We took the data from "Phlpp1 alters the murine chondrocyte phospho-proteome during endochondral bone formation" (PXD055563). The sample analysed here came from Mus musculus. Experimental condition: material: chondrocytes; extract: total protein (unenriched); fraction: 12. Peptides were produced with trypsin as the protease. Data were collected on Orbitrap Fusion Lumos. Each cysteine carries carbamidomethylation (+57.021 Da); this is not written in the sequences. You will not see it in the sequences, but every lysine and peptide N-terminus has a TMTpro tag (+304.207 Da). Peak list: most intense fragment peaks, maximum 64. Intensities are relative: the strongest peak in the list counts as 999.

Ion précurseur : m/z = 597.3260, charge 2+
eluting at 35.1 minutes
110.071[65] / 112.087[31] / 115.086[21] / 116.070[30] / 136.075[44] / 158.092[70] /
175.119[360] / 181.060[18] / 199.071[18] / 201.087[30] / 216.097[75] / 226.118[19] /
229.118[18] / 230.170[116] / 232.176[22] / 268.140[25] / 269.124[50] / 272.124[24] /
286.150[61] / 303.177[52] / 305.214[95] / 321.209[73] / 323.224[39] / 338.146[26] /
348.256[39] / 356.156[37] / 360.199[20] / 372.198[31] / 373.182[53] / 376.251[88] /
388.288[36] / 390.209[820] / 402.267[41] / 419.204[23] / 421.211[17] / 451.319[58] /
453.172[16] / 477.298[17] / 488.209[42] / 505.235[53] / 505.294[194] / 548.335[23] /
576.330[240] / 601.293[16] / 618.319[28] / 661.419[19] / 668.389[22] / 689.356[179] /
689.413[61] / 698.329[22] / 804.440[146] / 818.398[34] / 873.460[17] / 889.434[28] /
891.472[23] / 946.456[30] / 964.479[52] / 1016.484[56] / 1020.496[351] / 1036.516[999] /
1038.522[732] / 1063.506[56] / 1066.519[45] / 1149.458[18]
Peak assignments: 390.209 y3, 175.119 y1, 576.330 b3, 505.294 b2, 689.356 y6, 804.440 b5, 305.214 cleaved tag, 376.251 b1, 216.097 internal SQ, 158.092 y1-NH3, 286.150 y2-NH3, 689.413 b4, 373.182 y3-NH3, 505.235 y4, 303.177 y2, 488.209 y4-NH3, 348.256 a1, 818.398 y7, 372.198 y3-H2O, 112.087 imm R-NH3, 201.087 internal EA, 618.319 y5, 891.472 b6, 548.335 a3, 661.419 a4, 229.118 internal ID, 477.298 a2, 873.460 b6-H2O, 601.293 y5-NH3
Match: AEAIDSQR
Conf.: confident
Other candidates: none in contention
Mods: only the fixed ones; Calculated monoisotopic mass: 1192.6373 Da; Explained intensity: 47%; Bond coverage: 7 of 7; Protein: Coiled-coil domain-containing protein 8 homolog (Ccdc8, D3YZV8); Location: 560-567; Observed mass: 1192.637 Da; Order taken from the database: none